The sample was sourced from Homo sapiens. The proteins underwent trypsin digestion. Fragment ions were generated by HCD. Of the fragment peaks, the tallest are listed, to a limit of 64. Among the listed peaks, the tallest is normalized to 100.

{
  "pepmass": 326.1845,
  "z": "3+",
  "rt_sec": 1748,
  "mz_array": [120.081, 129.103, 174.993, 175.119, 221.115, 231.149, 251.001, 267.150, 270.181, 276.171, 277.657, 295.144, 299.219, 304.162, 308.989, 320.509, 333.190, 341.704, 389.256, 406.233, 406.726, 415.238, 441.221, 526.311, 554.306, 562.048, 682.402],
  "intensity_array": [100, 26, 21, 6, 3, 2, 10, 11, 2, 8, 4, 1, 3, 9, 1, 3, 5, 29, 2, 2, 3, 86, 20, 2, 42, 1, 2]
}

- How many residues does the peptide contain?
  7 residues in total.

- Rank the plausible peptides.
    FFKLHER [99%]

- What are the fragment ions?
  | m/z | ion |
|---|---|
| 175.119 | y1+ |
| 304.162 | y2+ |
| 441.221 | y3+ |
| 221.115 | y3++ |
| 554.306 | y4+ |
| 277.657 | y4++ |
| 682.402 | y5+ |
| 341.704 | y5++ |
| 415.238 | y6++ |
| 295.144 | b2+ |
| 333.190 | y5-NH3++ |
| 406.233 | y6-H2O++ |
| 406.726 | y6-NH3++ |
| 267.150 | a2+ |
| 320.509 | prec-NH3+++ |
| 276.171 | internal FK |
| 389.256 | internal FKL |
| 526.311 | internal FKLH |
| 120.081 | immonium F |

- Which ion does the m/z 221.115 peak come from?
  m/z 221.115 is identified as y3++, representing the last 3 residues (HER), charge 2+.